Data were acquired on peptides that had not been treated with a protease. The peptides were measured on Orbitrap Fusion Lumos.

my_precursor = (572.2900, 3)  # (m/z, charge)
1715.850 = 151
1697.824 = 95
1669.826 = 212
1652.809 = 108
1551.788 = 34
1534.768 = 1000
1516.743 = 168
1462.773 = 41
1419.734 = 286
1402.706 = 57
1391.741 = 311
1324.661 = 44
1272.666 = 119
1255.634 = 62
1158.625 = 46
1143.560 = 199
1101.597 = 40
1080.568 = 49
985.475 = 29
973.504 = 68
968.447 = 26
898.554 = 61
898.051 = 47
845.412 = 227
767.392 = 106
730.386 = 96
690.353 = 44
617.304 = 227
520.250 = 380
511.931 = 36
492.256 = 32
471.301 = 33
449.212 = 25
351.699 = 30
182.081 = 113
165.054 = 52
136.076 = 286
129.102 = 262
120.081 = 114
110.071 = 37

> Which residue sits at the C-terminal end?
Y, that is, tyrosine.

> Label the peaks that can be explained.
mz,ion
182.081,y1
985.475,y8
1551.788,y13
449.212,b3
520.250,b4
617.304,b5
730.386,b6
845.412,b7
973.504,b8
1101.597,b9
1158.625,b10
1272.666,b11
1419.734,b12
767.392,b13++
968.447,y8-NH3
1534.768,y13-NH3
1255.634,b11-NH3
1402.706,b12-NH3
1516.743,b13-NH3
492.256,a4
1391.741,a12
120.081,immonium F
136.076,immonium Y

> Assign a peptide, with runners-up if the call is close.
YREAPIDKKGNFNY (99%)

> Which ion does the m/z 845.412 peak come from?
The m/z 845.412 peak is b7, meaning the first 7 residues (YREAPID), charge 1+.

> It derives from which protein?
Myosin regulatory light polypeptide 9 (MYL9, P24844, Homo sapiens), residues 143 to 156 (other genes whose proteins hold it: 2).

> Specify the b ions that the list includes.
b3, b4, b5, b6, b7, b8, b9, b10, b11, b12 and b13.